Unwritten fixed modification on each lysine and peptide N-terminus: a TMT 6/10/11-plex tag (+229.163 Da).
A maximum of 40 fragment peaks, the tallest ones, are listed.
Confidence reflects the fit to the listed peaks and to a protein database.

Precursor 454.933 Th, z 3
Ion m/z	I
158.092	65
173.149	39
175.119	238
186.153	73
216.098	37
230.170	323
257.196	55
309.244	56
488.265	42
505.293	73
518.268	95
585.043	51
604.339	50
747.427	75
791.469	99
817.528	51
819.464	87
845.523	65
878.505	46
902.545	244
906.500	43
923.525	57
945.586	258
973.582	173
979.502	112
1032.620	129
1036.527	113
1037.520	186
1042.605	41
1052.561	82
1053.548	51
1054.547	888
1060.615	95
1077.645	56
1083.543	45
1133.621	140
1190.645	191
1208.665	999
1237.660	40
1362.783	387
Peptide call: GSNKGASQR
How sure: very high, 99%
Modifications: only the fixed ones; Chemical formula: C50[13C]8H101N17[15N]2O18; Monoisotopic mass: 1361.7781 Da; Explained intensity: 37%; Bonds covered: 6 of 8; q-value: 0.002; From protein: Calponin-1 (CNN1, P51911); Position in protein: 248-256; Neutral mass: 1361.777 Da; Specificity: one end was not made by the enzyme; Order not fixed by the main ion series: G1-N3
Interpreted peaks: 1362.783 -> precursor+; 230.170 -> tag ion; 945.586 -> a6+; 902.545 -> b5+; 175.119 -> y1+; 973.582 -> b6+; 1032.620 -> a7+; 1060.615 -> b7+; 518.268 -> y5+; 845.523 -> b4+; 158.092 -> y1-NH3+; 817.528 -> a4+; 488.265 -> b3+; 1042.605 -> b7-H2O+

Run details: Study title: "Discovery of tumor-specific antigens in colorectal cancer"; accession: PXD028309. Sample origin: Homo sapiens. Sample conditions: material: colon tissue (tumor and matched normal adjacent tissue); clinical group: colorectal cancer patient; extract: MHC class I immunoprecipitation (W6/32); tmt channels: normal adjacent tissue (126) and tumor (127N). Digestion protease: trypsin. Instrument | Orbitrap Exploris 480.